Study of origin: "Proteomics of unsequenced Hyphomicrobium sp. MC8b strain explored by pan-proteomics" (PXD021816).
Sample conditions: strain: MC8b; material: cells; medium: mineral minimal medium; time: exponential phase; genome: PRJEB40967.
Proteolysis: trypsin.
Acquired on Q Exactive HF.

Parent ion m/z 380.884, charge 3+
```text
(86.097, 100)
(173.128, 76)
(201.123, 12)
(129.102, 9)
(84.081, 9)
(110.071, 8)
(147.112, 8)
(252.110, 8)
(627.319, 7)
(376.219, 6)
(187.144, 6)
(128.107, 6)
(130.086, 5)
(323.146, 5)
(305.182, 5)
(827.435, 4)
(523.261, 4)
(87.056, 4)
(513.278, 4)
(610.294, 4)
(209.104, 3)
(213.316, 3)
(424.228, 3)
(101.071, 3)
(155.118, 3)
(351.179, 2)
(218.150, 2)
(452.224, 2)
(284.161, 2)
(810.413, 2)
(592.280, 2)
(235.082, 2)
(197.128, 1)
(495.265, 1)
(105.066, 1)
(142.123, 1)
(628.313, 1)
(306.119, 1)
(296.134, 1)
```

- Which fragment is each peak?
  86.097 -> immonium L/I; 173.128 -> a(2)+; 201.123 -> b(2)+; 129.102 -> y(1)-H2O+; 84.081 -> immonium K-NH3; 110.071 -> immonium H; 147.112 -> y(1)+; 252.110 -> internal NH; 627.319 -> y(6)+; 376.219 -> y(4)+; 130.086 -> y(1)-NH3+; 323.146 -> internal NHA; 305.182 -> y(3)+; 827.435 -> y(8)+; 87.056 -> immonium N; 513.278 -> y(5)+; 610.294 -> y(6)-NH3+; 209.104 -> internal HA; 351.179 -> internal VNH; 218.150 -> y(2)+; 452.224 -> internal TVNH; 810.413 -> y(8)-NH3+; 495.265 -> y(5)-H2O+; 296.134 -> internal HAS

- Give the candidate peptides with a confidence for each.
  * ISITVNHASAK (confidence 99%)

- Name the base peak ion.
  The ion observed at m/z 86.097 is immonium L/I. It represents the immonium ion of leucine or isoleucine.

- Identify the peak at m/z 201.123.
  m/z 201.123 is b(2)+: the first 2 residues (IS), charge 1+.

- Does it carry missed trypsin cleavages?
  None.